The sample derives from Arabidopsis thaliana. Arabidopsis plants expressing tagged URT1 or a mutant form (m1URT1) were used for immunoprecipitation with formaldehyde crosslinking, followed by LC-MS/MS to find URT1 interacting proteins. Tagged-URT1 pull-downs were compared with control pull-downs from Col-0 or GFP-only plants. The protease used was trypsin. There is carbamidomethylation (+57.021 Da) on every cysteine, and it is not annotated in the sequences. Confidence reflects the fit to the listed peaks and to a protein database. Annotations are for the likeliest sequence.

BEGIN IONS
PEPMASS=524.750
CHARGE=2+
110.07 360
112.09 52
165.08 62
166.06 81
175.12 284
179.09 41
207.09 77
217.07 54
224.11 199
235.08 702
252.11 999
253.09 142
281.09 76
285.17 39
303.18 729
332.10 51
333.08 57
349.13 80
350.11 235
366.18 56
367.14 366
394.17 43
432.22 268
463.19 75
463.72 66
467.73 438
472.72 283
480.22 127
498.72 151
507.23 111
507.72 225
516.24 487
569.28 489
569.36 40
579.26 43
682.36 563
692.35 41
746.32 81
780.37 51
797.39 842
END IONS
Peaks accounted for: 175.12 -> y1, 303.18 -> y2, 432.22 -> y3, 569.28 -> y4, 682.36 -> y5, 797.39 -> y6, 467.73 -> y7²⁺, 252.11 -> b2, 367.14 -> b3, 480.22 -> b4, 746.32 -> b6, 285.17 -> y2-H2O, 780.37 -> y6-NH3, 235.08 -> b2-NH3, 349.13 -> b3-H2O, 350.11 -> b3-NH3, 463.19 -> b4-NH3, 224.11 -> a2, 516.24 -> parent-NH3²⁺, 253.09 -> internal HD, 366.18 -> internal HDL, 110.07 -> Imm-H, 112.09 -> Imm-R-NH3
Candidate: NHDLHEQR - 0.99
Chemical formula: C42H65N17O15; Backbone bonds with an ion: 7 of 7; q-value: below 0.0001; Residues the ladder does not order: none